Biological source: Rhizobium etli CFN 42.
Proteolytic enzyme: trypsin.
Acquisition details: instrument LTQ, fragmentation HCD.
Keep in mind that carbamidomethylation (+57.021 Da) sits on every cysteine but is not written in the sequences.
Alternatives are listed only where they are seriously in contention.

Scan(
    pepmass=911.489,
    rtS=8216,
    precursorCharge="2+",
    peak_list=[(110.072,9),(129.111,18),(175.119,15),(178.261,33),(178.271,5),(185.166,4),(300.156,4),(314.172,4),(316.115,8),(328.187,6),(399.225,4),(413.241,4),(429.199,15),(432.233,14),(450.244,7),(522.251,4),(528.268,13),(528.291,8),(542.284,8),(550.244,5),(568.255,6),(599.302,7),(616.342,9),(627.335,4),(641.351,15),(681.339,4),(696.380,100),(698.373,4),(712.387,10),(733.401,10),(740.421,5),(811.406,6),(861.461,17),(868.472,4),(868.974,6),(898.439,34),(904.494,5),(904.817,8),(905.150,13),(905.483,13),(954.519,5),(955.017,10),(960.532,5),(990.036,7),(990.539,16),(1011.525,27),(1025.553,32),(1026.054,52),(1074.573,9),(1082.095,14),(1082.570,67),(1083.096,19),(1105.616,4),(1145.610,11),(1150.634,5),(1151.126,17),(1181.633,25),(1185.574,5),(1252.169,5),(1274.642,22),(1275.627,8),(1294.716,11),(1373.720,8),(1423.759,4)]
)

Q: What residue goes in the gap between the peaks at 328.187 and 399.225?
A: With a residue mass of 71.037, alanine (A) matches the gap of 71.038.

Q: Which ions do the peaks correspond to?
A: {"y1": 175.12, "y6": 528.29, "y8": 696.38, "y9": 811.41, "y10": 898.44, "y11": 1011.53, "y12": 1082.57, "y13": 1181.63, "y14": 1294.72, "y15": 1423.76, "y15^2": 712.39, "b3": 328.19, "b4": 399.23, "b5": 528.27, "b6": 641.35, "b7": 740.42, "a2": 185.17, "int. AEL": 314.17, "int. DAE": 316.12, "int. AELV": 413.24, "int. DAEL": 429.20}

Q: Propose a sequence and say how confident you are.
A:
1) LVDAELVAISDPAPGAAGR: almost certain, 99%